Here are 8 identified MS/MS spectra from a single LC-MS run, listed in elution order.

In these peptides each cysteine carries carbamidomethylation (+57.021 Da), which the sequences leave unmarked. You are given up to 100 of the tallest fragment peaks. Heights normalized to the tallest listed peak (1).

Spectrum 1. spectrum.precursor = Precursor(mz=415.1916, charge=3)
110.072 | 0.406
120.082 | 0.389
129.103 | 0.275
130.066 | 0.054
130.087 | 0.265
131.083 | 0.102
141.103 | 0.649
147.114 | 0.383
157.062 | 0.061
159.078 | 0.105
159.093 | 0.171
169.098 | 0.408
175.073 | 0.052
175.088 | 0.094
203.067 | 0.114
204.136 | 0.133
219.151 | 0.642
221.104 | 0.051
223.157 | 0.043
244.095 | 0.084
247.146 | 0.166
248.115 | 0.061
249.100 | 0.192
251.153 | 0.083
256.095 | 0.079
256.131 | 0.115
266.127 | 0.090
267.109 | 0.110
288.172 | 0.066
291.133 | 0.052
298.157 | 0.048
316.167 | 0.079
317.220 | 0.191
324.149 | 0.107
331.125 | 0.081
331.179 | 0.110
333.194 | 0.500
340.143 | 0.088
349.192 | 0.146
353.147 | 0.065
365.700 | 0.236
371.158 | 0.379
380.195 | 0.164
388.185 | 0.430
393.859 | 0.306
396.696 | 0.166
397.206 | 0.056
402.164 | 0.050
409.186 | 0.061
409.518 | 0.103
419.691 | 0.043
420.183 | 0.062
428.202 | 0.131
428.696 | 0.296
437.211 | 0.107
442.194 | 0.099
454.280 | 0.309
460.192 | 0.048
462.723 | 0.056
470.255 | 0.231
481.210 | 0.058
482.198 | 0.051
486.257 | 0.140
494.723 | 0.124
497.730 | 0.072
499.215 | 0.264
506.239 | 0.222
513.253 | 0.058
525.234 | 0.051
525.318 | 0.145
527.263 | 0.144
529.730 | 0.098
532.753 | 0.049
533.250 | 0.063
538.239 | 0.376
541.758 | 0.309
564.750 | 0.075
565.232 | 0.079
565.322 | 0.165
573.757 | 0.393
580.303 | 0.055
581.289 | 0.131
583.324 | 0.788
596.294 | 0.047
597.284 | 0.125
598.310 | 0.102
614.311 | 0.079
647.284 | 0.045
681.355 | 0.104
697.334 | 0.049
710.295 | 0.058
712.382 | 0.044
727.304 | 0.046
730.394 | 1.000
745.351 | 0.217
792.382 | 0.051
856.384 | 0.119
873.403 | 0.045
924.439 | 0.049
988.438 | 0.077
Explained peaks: a2 at 141.10; y2 at 333.19; b2 at 169.10; Imm-H at 110.07; y9++ at 573.76; y1 at 147.11; b4 at 371.16; y8++ at 538.24; y9-CH4SO++ at 541.76; p-CH4SO+++ at 393.86; y6-NH3++ at 428.70; y1-H2O at 129.10; y1-NH3 at 130.09; b5 at 499.22; y3 at 470.26; y8-CH4SO++ at 506.24; y5 at 745.35; Imm-W at 159.09; y4-NH3 at 581.29; y7++ at 494.72; y6-NH3 at 856.38; b3 at 256.13; y6++ at 437.21; y5-CH4SO at 681.36; p-NH3+++ at 409.52; y4 at 598.31; y8-NH3++ at 529.73; internal SDQ at 331.13; y2-NH3 at 316.17; y7 at 988.44; y9-H2O++ at 564.75; b4-H2O at 353.15; p-H2O+++ at 409.19; b5-H2O at 481.21; y7-CH4SO++ at 462.72; y4-H2O at 580.30; internal ASDQ at 402.16; y7-CH4SO at 924.44; y6 at 873.40
Suggested sequence: PASDQM[+15.9949]QHWK
Posterior probability: 0.99
Lower-ranked matches: none
Matched intensity: 48% | Taxon: Homo sapiens | Precursor neutral mass: 1242.553 Da
Probably co-isolated: VFEHIGK [z=2] - y2 at 204.14; b2 at 247.15; y3 at 317.22; y4 at 454.28; b4 at 513.25; y5 at 583.32; y6 at 730.39

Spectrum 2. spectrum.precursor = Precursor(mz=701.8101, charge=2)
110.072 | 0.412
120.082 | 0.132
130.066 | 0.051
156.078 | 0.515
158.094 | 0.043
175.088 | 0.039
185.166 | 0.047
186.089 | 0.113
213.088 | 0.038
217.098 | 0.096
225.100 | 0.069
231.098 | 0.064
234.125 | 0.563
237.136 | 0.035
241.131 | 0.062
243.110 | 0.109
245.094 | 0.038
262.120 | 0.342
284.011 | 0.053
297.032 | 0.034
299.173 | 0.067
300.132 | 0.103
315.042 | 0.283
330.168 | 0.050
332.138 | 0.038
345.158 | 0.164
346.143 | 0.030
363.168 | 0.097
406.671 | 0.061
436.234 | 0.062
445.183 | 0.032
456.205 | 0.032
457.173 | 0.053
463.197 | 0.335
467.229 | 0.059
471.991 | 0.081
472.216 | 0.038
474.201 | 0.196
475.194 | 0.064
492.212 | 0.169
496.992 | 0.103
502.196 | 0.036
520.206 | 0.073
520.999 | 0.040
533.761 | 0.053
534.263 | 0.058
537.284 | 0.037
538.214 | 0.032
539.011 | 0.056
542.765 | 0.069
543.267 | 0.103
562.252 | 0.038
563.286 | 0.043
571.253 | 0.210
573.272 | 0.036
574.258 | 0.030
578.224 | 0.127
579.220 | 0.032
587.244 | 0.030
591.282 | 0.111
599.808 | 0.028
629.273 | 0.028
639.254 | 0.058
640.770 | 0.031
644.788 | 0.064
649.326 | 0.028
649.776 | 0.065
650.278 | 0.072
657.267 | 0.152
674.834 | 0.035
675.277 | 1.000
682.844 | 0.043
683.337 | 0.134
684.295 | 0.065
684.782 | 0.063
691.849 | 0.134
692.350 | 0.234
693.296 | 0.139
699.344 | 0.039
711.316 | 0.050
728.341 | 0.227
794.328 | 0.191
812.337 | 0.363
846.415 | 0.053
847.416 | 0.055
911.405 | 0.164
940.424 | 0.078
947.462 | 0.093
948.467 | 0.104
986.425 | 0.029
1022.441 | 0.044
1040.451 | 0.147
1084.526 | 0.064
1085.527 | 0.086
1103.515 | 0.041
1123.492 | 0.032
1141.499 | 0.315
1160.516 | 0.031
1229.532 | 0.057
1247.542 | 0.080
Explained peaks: y6 at 675.28; a2 at 234.13; y1 at 156.08; Imm-H at 110.07; y7 at 812.34; b2 at 262.12; y4 at 463.20; y10 at 1141.50; b6 at 728.34; y10++ at 571.25; b4-H2O at 474.20; y7-H2O at 794.33; b4 at 492.21; b3-H2O at 345.16; y8 at 911.41; y6-H2O at 657.27; y9 at 1040.45; p-NH3++ at 693.30; Imm-F at 120.08; y5 at 578.22; b5 at 591.28; y2 at 243.11; y3 at 300.13; b3 at 363.17; b11 at 1247.54; b8 at 940.42; internal PDYGS at 520.21; y2-H2O at 225.10; y11++ at 644.79; internal TE at 231.10; y7++ at 406.67; internal TEVH at 467.23; b11-H2O at 1229.53; internal TEV at 330.17; b6-NH3 at 711.32; y9-H2O at 1022.44; a5 at 563.29; b2-NH3 at 245.09; internal PD at 213.09; y10-H2O++ at 562.25; b5-H2O at 573.27; internal VH at 237.14; y8++ at 456.21; y4-H2O at 445.18; y10-H2O at 1123.49; b10 at 1160.52; b5-NH3 at 574.26; b3-NH3 at 346.14
Suggested sequence: NFTEVHPDYGSH
Posterior probability: 0.99
Lower-ranked matches: none
Matched intensity: 68% | Taxon: Homo sapiens | Precursor neutral mass: 1401.606 Da

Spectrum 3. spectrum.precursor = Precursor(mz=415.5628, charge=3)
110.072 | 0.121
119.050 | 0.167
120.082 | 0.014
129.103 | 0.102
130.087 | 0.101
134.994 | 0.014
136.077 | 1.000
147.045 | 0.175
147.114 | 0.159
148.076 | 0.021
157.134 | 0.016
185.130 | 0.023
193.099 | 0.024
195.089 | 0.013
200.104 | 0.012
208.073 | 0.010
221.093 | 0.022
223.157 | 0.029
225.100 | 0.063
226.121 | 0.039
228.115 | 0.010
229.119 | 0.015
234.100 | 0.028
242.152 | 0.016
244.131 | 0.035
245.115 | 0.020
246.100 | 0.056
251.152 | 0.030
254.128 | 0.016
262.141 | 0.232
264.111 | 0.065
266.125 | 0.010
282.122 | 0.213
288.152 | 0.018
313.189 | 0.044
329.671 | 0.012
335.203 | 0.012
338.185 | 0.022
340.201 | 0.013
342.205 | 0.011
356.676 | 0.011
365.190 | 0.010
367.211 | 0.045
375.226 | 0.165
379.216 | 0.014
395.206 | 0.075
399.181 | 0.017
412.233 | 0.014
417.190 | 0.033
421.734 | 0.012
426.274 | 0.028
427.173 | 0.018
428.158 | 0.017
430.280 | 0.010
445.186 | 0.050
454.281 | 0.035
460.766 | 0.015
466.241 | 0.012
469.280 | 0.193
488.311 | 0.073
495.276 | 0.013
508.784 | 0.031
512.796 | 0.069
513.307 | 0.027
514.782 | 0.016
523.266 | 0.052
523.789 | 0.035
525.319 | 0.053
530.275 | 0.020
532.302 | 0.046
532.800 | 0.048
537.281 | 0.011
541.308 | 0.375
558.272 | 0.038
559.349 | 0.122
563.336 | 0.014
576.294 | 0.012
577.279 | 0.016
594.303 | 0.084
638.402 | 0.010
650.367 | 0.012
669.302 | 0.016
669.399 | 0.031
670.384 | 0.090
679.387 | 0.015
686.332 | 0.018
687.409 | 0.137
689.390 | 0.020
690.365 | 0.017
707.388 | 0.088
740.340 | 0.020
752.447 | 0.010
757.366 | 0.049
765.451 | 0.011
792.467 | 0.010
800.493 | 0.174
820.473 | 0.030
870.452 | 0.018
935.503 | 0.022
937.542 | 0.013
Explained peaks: Imm-Y at 136.08; y10++ at 541.31; y2 at 262.14; internal GSH at 282.12; y8++ at 469.28; y7 at 800.49; y3 at 375.23; y1 at 147.11; y6 at 687.41; y5 at 559.35; Imm-H at 110.07; y1-H2O at 129.10; y1-NH3 at 130.09; y6-NH3 at 670.38; internal GSHI at 395.21; y4 at 488.31; y9++ at 512.80; internal GSH-H2O at 264.11; internal SH at 225.10; b4 at 445.19; b7 at 757.37; y10-NH3++ at 532.80; y10-H2O++ at 532.30; y8+++ at 313.19; b5 at 558.27; y2-H2O at 244.13; a4 at 417.19; y6-H2O at 669.40; internal HI at 251.15; internal HI-CO at 223.16; internal IQAL at 426.27; a2 at 193.10; internal AL at 185.13; internal SHI at 338.19; b2 at 221.09; y2-NH3 at 245.12; a5 at 530.28; b7-NH3 at 740.34; b6 at 686.33; b4-H2O at 427.17; b8 at 870.45; internal IQ at 242.15; b6-NH3 at 669.30; internal AL-CO at 157.13; y8-NH3++ at 460.77; internal LD at 229.12; internal SHIQ at 466.24; internal QA at 200.10; y6-H2O++ at 335.20; internal LLD at 342.21
Suggested sequence: YGSHIQALLDK
Posterior probability: 0.99
Lower-ranked matches: none
Matched intensity: 75% | Taxon: Homo sapiens | Precursor neutral mass: 1243.667 Da

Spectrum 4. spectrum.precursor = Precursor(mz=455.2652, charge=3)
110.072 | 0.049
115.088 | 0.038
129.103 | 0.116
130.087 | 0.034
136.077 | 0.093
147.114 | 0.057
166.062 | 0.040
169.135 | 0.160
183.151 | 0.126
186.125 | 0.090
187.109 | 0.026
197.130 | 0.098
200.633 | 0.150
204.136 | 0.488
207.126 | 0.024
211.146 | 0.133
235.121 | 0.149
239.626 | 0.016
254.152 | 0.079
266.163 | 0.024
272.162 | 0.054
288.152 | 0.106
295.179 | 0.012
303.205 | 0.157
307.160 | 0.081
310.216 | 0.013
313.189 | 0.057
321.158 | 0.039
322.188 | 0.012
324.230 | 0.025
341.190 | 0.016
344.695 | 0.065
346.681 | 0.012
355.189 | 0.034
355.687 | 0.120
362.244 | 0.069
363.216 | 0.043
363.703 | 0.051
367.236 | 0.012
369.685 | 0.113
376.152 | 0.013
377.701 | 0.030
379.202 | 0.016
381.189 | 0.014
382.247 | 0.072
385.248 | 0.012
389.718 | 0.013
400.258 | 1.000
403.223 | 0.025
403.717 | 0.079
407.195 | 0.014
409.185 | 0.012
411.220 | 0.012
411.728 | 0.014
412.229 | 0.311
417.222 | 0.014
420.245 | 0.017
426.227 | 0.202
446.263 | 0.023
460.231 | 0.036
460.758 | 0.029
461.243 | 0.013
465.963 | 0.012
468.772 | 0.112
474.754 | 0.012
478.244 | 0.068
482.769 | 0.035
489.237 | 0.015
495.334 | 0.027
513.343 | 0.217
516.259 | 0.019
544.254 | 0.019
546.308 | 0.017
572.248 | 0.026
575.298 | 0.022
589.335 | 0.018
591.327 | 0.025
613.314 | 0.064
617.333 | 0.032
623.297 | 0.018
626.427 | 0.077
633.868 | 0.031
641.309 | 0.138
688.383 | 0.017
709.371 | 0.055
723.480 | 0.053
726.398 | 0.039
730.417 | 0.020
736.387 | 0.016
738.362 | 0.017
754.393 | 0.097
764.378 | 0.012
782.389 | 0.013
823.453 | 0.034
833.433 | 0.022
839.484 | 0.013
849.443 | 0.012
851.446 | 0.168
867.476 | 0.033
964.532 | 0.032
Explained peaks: y4 at 400.26; y2 at 204.14; y5 at 513.34; b7++ at 426.23; b7 at 851.45; internal PV-CO at 169.14; y3 at 303.21; y4++ at 200.63; b2 at 235.12; b5 at 641.31; internal PL at 211.15; internal PL-CO at 183.15; y1-H2O at 129.10; b6++ at 369.69; internal PV at 197.13; Imm-Y at 136.08; y2-H2O at 186.13; internal PVG at 254.15; y6 at 626.43; y4-H2O at 382.25; y7++ at 362.24; b4 at 478.24; a5 at 613.31; y1 at 147.11; y7 at 723.48; Imm-H at 110.07; b3 at 363.22; b5++ at 321.16; b4-H2O at 460.23; b8++ at 482.77; a7 at 823.45; y1-NH3 at 130.09; b8 at 964.53; y11++ at 633.87; y2-NH3 at 187.11; internal PLI at 324.23; a2 at 207.13; internal HK at 266.16; b7-H2O at 833.43; internal HKDY at 544.25; b5-H2O at 623.30; b6 at 738.36; b4++ at 239.63; internal DYPL at 489.24; internal HKD at 381.19; internal KDY at 407.20; b7-H2O++ at 417.22; internal DYP at 376.15; internal IPV at 310.22; internal IPVG at 367.24
Suggested sequence: PHKDYPLIPVGK
Posterior probability: 0.99
Lower-ranked matches: none
Matched intensity: 71% | Taxon: Homo sapiens | Precursor neutral mass: 1362.774 Da

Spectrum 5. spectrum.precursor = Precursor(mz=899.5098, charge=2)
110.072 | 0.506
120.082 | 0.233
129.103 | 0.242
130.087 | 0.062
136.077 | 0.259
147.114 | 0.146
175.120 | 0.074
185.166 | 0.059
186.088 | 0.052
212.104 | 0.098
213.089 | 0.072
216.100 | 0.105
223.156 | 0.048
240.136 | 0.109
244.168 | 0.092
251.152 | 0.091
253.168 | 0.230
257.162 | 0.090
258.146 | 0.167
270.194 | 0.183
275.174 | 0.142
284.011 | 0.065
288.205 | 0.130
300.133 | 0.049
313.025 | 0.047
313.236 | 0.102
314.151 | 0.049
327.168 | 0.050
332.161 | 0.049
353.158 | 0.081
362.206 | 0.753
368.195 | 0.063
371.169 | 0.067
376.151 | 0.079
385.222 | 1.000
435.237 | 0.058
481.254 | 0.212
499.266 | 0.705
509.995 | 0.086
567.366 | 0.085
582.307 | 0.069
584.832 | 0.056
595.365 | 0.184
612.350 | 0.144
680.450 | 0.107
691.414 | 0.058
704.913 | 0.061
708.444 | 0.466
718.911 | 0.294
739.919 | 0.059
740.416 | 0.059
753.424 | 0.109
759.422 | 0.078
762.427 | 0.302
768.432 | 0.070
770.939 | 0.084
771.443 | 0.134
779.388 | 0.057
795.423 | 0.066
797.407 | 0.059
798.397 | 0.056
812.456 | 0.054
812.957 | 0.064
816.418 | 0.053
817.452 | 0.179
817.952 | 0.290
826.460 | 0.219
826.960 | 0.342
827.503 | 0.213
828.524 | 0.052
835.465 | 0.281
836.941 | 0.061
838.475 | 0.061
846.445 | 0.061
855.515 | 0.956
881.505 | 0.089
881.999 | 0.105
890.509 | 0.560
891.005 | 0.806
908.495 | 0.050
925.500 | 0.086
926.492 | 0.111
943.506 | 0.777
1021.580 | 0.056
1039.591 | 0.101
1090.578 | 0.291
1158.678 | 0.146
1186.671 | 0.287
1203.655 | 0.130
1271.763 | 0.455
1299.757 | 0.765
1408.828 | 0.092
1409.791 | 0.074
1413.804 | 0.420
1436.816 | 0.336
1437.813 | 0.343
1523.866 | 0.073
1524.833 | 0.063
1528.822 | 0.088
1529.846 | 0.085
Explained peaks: b3 at 385.22; b7 at 855.52; p-NH3++ at 891.01; y8 at 943.51; b11 at 1299.76; y3 at 362.21; y4 at 499.27; p-H2O++ at 890.51; Imm-H at 110.07; b6 at 708.44; a11 at 1271.76; y12 at 1413.80; b12 isotope at 1437.81; b14++ isotope at 826.96; b12 at 1436.82; b13++ at 762.43; b12++ at 718.91; y9 at 1090.58; b14-NH3++ at 817.95; b10 at 1186.67; y1-H2O at 129.10; Imm-F at 120.08; b2-NH3 at 253.17; b14++ at 826.46; y4-H2O at 481.25; b5 at 595.37; b2 at 270.19; b14-H2O++ at 817.45; y2-NH3 at 258.15; a10 at 1158.68; y1 at 147.11; y5 at 612.35; y2 at 275.17; y10 at 1203.66; b13-H2O++ at 753.42; a6 at 680.45; internal SQ at 216.10; a12 at 1408.83; internal IH at 251.15; y2-H2O at 257.16; y13 at 1528.82; y8-H2O at 925.50; a5 at 567.37; internal HSQ at 353.16; y6 at 759.42; internal DP at 213.09; internal PSFIH at 582.31; b3-NH3 at 368.20; y1-NH3 at 130.09; y7 at 846.45; b6-NH3 at 691.41; b10-H2O++ at 584.83; internal FPS-H2O at 314.15; internal FPS at 332.16; internal IH-CO at 223.16
Suggested sequence: IRDPILFPSFIHSQK
Posterior probability: 0.99
Lower-ranked matches: none
Matched intensity: 79% | Taxon: Homo sapiens | Precursor neutral mass: 1797.005 Da

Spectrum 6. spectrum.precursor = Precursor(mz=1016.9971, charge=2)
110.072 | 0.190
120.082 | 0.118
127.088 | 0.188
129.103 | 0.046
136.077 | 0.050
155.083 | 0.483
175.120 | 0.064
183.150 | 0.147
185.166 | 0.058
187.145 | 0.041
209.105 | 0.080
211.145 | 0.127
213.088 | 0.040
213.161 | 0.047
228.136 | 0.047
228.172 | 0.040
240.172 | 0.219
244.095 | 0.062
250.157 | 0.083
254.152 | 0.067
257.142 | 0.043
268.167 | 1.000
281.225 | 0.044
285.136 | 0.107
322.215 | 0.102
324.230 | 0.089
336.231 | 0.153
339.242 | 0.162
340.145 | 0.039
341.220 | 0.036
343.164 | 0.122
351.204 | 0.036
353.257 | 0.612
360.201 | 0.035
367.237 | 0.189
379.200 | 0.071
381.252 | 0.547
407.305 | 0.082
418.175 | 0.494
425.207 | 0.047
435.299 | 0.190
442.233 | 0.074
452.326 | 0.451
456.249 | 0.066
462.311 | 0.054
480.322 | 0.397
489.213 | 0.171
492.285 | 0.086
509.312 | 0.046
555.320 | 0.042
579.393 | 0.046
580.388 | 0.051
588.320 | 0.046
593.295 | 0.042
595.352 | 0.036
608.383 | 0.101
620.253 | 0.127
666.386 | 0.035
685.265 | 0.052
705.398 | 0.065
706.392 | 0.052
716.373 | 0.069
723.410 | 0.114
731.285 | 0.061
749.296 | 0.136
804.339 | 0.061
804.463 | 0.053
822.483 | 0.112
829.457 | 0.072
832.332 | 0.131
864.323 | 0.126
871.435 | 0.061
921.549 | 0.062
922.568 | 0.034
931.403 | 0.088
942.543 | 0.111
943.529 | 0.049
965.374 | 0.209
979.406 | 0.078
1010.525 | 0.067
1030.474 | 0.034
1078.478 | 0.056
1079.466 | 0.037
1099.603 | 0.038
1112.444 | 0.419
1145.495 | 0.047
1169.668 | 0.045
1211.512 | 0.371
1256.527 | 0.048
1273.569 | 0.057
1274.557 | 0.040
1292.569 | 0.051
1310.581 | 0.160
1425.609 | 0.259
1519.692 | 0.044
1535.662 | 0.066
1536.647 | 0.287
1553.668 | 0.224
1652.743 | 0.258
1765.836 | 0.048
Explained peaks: b3 at 268.17; a4 at 353.26; b4 at 381.25; y3 at 418.18; b2 at 155.08; a5 at 452.33; y9 at 1112.44; b5 at 480.32; y10 at 1211.51; y13-NH3 at 1536.65; y12 at 1425.61; y14 at 1652.74; y13 at 1553.67; a3 at 240.17; y8 at 965.37; Imm-H at 110.07; a2 at 127.09; y4 at 489.21; y11 at 1310.58; internal PL-CO at 183.15; y6 at 749.30; internal PL at 211.15; y5 at 620.25; y7 at 864.32; internal VQD at 343.16; Imm-F at 120.08; b7 at 723.41; b8 at 822.48; internal HF at 285.14; b6 at 608.38; internal PLL at 324.23; b3-H2O at 250.16; internal AH at 209.11; internal VQDV at 442.23; internal LVQD at 456.25; y13-H2O at 1535.66; b7-H2O at 705.40; b9 at 921.55; internal QD at 244.10; y6-H2O at 731.29; internal LV-CO at 185.17; b5-H2O at 462.31; b8-H2O at 804.46; y11-H2O at 1292.57; a6 at 580.39; y15 at 1765.84; internal LV at 213.16; internal VQ at 228.14; b11 at 1169.67; internal HF-CO at 257.14; internal MAH at 340.15; internal LVQ at 341.22; internal PLLVQD at 666.39
Suggested sequence: GPLLVQDVVFTDEMAHFD
Posterior probability: 0.99
Lower-ranked matches: none
Matched intensity: 75% | Taxon: Homo sapiens | Precursor neutral mass: 2031.980 Da

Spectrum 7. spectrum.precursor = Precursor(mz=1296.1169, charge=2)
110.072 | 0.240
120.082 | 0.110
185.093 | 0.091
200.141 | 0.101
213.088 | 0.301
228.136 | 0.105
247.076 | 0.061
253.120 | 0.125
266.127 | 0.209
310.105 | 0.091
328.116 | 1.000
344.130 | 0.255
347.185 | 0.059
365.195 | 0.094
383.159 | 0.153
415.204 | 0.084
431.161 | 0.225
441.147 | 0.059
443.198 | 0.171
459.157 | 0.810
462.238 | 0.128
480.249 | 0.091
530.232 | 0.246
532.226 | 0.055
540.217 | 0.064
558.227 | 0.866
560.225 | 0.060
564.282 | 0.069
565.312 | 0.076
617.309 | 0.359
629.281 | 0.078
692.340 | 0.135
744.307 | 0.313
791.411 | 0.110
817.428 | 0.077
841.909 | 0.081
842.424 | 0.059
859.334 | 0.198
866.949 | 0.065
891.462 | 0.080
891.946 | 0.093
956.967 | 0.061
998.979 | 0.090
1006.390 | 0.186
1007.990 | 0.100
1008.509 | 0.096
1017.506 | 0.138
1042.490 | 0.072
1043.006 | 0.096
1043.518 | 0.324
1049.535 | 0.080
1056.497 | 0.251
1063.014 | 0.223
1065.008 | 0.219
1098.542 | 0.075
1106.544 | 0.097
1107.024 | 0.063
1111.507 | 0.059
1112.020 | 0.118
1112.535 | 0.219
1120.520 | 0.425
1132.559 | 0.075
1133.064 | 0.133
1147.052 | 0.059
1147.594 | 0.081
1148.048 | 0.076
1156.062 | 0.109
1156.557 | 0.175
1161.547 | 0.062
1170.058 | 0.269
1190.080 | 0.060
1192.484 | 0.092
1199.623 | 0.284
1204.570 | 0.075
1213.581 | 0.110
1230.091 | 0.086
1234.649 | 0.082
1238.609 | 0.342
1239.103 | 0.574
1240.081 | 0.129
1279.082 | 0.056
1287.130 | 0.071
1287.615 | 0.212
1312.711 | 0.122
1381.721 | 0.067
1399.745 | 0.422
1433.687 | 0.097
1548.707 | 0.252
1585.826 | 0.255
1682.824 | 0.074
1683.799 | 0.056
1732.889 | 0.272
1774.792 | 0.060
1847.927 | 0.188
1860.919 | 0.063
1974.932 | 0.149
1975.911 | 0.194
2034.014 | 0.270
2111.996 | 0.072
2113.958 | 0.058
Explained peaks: b3 at 328.12; b5 at 558.23; b4 at 459.16; y20++ isotope at 1239.10; b18++ at 1120.52; y12 at 1399.75; y5 at 617.31; y20++ at 1238.61; y9 at 1043.52; b6 at 744.31; b2 at 213.09; y10 at 1199.62; y14 at 1732.89; y16 at 2034.01; b19++ at 1170.06; y13 at 1585.83; internal PDM at 344.13; b12 at 1548.71; b17++ at 1056.50; a5 at 530.23; Imm-H at 110.07; a4 at 431.16; p-NH3++ at 1287.62; internal HQ at 266.13; b7 at 859.33; y15 at 1847.93; internal PDMV at 443.20; b16 at 1974.93; y16++ at 1017.51; internal PESLHQ at 692.34; y18++ isotope at 1133.06; y4-H2O at 462.24; y2 at 253.12; y11 at 1312.71; b18-NH3++ at 1112.02; Imm-F at 120.08; b20++ at 1213.58; internal QV at 228.14; internal QV-CO at 200.14; y16-H2O++ at 1008.51; internal HQV at 365.20; b9 at 1192.48; a2 at 185.09; y4 at 480.25; b3-H2O at 310.11; y20-NH3++ at 1230.09; internal PDMVW at 629.28; y7 at 817.43; b20-H2O++ at 1204.57; y18++ at 1132.56; b17 at 2112.00; internal PESLH at 564.28; y12-H2O at 1381.72; y14++ at 866.95; b5-H2O at 540.22; b19-NH3++ at 1161.55; internal DM at 247.08; b14 at 1774.79; y19++ at 1190.08; b18-H2O++ at 1111.51; b4-H2O at 441.15; internal DMVW at 532.23
Suggested sequence: DPDMVWDFWSLRPESLHQVSF
Posterior probability: 0.99
Lower-ranked matches: none
Matched intensity: 77% | Taxon: Homo sapiens | Precursor neutral mass: 2590.219 Da

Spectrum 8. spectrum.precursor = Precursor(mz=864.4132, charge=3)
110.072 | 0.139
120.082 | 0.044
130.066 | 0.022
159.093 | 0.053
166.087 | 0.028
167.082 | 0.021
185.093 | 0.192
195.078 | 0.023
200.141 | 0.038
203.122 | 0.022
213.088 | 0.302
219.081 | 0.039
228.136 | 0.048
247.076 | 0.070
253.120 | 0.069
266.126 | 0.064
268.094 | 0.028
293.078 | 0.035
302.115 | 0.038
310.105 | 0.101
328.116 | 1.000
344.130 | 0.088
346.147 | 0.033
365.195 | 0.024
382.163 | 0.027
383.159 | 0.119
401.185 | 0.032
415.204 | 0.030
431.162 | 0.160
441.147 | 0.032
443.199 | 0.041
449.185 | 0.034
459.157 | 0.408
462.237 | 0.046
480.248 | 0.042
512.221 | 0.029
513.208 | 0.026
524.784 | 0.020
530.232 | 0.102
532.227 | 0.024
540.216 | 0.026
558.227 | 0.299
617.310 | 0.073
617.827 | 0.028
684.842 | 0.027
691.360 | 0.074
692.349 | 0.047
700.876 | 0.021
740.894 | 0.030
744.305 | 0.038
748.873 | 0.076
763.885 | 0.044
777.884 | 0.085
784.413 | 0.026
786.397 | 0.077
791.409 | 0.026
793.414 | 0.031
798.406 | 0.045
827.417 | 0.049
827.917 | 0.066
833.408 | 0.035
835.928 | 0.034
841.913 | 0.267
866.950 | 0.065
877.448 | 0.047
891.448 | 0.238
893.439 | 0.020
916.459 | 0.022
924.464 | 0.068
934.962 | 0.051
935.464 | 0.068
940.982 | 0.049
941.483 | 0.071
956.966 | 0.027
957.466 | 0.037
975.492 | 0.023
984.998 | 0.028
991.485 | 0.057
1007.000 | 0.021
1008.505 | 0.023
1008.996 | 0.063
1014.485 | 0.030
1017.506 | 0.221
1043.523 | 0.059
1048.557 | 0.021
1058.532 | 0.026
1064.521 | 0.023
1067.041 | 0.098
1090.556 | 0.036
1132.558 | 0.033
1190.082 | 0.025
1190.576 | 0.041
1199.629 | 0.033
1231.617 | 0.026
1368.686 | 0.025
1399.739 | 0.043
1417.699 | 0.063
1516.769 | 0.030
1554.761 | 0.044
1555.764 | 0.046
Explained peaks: b3 at 328.12; b4 at 459.16; b2 at 213.09; b5 at 558.23; y16++ at 1017.51; a2 at 185.09; a4 at 431.16; Imm-H at 110.07; a5 at 530.23; b3-H2O at 310.11; y17++ at 1067.04; internal PDM at 344.13; y5 at 617.31; internal DM at 247.08; y2 at 253.12; y15++ at 924.46; y14++ at 866.95; internal HQ at 266.13; y16-NH3++ at 1009.00; y9 at 1043.52; Imm-W at 159.09; internal QV at 228.14; y4-H2O at 462.24; Imm-F at 120.08; y12 at 1399.74; y4 at 480.25; y19++ isotope at 1190.58; internal PDMV at 443.20; internal DM-CO at 219.08; internal WD at 302.12; b6 at 744.31; internal QV-CO at 200.14; internal WDF at 449.19; internal DMV at 346.15; y10 at 1199.63; y18++ at 1132.56; b4-H2O at 441.15; internal VWD at 401.19; y13++ at 793.41; y1 at 166.09; y17-NH3++ at 1058.53; y13-H2O++ at 784.41; b5-H2O at 540.22; y19++ at 1190.08; internal HQV at 365.20; internal DMVW at 532.23; y16-H2O++ at 1008.51; b2-H2O at 195.08
Suggested sequence: DPDMVWDFWSLRPESLHQVSF
Posterior probability: 0.99
Lower-ranked matches: none
Matched intensity: 65% | Taxon: Homo sapiens | Precursor neutral mass: 2590.218 Da

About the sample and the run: Sample from Homo sapiens. The data were collected using HCD fragmentation.